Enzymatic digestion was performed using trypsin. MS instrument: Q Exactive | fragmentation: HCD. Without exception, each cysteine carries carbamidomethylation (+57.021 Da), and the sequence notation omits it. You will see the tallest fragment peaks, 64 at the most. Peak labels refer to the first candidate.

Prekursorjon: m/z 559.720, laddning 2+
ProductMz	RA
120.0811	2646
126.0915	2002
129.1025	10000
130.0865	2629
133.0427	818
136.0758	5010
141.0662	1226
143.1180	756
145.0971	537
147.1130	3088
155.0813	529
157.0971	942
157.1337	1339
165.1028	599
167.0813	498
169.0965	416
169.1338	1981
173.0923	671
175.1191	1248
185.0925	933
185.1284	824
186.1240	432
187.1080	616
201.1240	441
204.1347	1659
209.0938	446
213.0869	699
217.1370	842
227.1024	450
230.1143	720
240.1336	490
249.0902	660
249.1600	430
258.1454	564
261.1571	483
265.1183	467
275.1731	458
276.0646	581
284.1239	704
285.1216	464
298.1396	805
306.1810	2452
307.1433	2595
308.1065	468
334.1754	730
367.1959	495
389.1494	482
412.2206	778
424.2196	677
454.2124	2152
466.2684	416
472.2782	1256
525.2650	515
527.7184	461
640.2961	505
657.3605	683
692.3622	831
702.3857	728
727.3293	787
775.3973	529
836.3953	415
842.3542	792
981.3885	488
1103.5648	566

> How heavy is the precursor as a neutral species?
1117.425 Da. Working: subtract the proton mass 1.00728 from the m/z, then multiply by 2.

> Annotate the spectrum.
147.11 (y1) | 307.14 (y2) | 454.21 (y3) | 727.33 (y5) | 842.35 (y6) | 129.10 (y1-H2O) | 130.09 (y1-NH3) | 213.09 (b2-CH4SO) | 249.09 (a2) | 527.72 (p-CH4SO^2+) | 389.15 (internal DCI) | 120.08 (immonium F) | 133.04 (immonium C(cam))

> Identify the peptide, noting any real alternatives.
M(ox)EDCIFCK
Posterior probability: 99%

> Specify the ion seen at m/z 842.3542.
The peak at m/z 842.3542 belongs to y6, i.e. the last 6 residues (DCIFCK), charge 1+.

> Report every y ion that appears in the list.
y1, y2, y3, y5 and y6.

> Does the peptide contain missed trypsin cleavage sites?
None were missed.